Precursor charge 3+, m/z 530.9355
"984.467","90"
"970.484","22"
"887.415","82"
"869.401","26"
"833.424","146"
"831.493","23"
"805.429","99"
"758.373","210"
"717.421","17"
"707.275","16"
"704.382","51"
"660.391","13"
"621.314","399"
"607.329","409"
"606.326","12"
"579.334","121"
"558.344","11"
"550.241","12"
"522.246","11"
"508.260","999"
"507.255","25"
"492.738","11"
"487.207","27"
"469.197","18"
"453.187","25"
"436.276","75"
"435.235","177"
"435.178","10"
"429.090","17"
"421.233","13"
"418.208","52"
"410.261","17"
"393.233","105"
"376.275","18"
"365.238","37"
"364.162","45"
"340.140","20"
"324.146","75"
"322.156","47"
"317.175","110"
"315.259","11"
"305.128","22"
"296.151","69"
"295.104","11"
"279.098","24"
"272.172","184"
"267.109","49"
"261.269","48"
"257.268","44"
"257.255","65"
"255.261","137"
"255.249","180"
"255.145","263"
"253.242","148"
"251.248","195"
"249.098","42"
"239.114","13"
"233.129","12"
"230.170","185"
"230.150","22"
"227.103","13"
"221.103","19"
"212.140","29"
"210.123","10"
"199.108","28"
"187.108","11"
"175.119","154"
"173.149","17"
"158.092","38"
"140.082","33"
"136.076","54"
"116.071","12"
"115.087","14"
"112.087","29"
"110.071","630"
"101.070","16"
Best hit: [+229.1629]-YDVPEHWYPR
Match confidence: 99%
Also possible: n/a
Chemical formula: C73[13C]4H104N17[15N]O19
Calculated monoisotopic mass: 1589.7830 Da
Precursor error: +1.1 ppm
Share of listed intensity explained: 76%
Precursor neutral mass: 1589.785 Da
Residues whose order the peaks leave open: none
Peaks accounted for: immonium H (110.071), immonium R-NH3 (112.087), immonium Y (136.076), y1-NH3 (158.092), y1 (175.119), internal PE-CO (199.108), internal PE (227.103), intact tag (230.170), internal EH-CO (239.114), internal EH-H2O (249.098), y2-NH3 (255.145), internal EH (267.109), y2 (272.172), internal HW-CO (296.151), internal HW (324.146), internal PEH (364.162), a1 (365.238), b1 (393.233), y3-NH3 (418.208), internal EHW-H2O (435.178), y3 (435.235), internal EHW (453.187), internal HWY (487.207), y7^2+ (492.738), b2 (508.260), internal PEHW (550.241), a3 (579.334), b3 (607.329), y4 (621.314), b4 (704.382), y5 (758.373), a5 (805.429), b5 (833.424), y6-H2O (869.401), y6 (887.415), b6 (970.484), y7 (984.467)

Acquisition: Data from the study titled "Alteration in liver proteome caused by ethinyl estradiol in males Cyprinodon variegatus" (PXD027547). This sample is of Cyprinodon variegatus origin. The sample was digested using trypsin. Data acquired on LTQ Orbitrap Elite.